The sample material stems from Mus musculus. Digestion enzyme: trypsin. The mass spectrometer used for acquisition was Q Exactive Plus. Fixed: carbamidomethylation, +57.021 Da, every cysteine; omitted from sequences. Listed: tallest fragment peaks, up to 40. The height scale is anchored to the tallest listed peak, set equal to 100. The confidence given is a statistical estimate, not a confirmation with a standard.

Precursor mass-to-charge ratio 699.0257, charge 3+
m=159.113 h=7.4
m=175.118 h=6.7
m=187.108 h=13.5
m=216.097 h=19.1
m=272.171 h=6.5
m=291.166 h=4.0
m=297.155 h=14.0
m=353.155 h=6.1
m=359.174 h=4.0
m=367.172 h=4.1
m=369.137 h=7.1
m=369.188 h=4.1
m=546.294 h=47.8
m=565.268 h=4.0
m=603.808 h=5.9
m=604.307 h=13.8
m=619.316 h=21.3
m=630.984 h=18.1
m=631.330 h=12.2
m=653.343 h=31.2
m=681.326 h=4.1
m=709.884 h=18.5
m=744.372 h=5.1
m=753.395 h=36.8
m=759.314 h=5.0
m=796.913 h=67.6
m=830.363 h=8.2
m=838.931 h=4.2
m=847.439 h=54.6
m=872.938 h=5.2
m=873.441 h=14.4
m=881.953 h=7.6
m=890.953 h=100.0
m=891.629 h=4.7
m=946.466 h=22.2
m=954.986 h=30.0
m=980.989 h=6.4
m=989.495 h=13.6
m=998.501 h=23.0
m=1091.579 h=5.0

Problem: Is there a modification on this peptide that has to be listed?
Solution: None.

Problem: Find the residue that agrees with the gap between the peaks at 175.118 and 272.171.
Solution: Here the gap is 97.053, a match for proline (P) with its residue mass of 97.053.

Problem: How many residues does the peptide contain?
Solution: 20 residues in total.

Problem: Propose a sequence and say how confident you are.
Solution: VSQSTSSLVDTSVSTTSRPR [99%]

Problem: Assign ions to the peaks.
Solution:
159.113,a_2
175.118,y_1
187.108,b_2
216.097,internal SQ
272.171,y_2
297.155,b_3-H2O
546.294,y_10++
603.808,y_11++
653.343,y_12++
709.884,y_13++
753.395,y_14++
796.913,y_15++
838.931,y_16-NH3++
847.439,y_16++
881.953,y_17-H2O++
890.953,y_17++
946.466,y_18-NH3++
954.986,y_18++
989.495,y_19-H2O++
998.501,y_19++
1091.579,y_10

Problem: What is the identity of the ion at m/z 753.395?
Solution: The peak at m/z 753.395 is assigned to y_14++, which represents the last 14 residues (SLVDTSVSTTSRPR), charge 2+.

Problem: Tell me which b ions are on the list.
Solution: b2.

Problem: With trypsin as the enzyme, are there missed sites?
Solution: No missed cleavages.

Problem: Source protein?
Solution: Patatin-like phospholipase domain-containing protein 6 (Pnpla6, Q3TRM4), residues 99 to 118.